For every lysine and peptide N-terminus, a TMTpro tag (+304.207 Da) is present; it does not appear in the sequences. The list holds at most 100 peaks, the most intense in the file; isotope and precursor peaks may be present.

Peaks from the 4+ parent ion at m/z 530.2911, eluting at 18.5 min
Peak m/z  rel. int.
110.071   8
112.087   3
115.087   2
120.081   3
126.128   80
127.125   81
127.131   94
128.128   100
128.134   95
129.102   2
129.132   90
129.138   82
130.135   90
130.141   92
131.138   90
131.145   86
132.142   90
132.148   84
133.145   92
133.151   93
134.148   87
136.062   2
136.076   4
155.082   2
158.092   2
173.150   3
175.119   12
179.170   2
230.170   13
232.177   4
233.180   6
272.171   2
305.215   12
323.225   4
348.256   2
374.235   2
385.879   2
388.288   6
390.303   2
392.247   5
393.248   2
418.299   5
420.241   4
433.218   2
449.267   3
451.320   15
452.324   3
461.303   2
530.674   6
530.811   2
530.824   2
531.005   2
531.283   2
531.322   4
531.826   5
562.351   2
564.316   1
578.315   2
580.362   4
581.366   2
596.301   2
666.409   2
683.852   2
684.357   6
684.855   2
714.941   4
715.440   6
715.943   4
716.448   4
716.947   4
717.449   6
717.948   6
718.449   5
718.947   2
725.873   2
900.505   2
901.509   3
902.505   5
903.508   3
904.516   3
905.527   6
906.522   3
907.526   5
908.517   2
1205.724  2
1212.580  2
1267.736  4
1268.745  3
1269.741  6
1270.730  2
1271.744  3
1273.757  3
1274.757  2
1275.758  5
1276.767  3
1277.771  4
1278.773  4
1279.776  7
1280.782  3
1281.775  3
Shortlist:
#1 DHQLREAPDTAEK (very high, 98%)
Modified residues: only the fixed ones | Formula: C78[13C]14H150N22[15N]4O30 | Calculated monoisotopic mass: 2117.1362 Da | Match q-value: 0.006 | Protein's organism: Homo sapiens | Measured neutral mass: 2117.135 Da | Order not shown by the fragments: H2-D9, T10-A11
Fragment assignments:
ion	m/z
y1	451.32
y2	580.36
b1	420.24
b9^2	683.85
y2-18	562.35
b10-17^2	725.87
a1	392.25
immonium H	110.07
immonium R-17	112.09
whole tag	305.22
reporter	126.13
reporter	127.13
reporter	127.13
reporter	128.13
reporter	128.13
reporter	129.13
reporter	129.14
reporter	130.14
reporter	130.14
reporter	131.14
reporter	131.15
reporter	132.14
reporter	132.15
reporter	133.15
reporter	133.15
reporter	134.15
a1 M+1	393.25
y1 M+1	452.32
y2 M+1	581.37

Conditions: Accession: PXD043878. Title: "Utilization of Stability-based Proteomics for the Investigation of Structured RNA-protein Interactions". Origin (species): Homo sapiens. Experimental condition: strain: LNCaP; material: nuclear lysate. Cleaved with trypsin. Fragmentation by HCD; spectra measured on Orbitrap Exploris 480.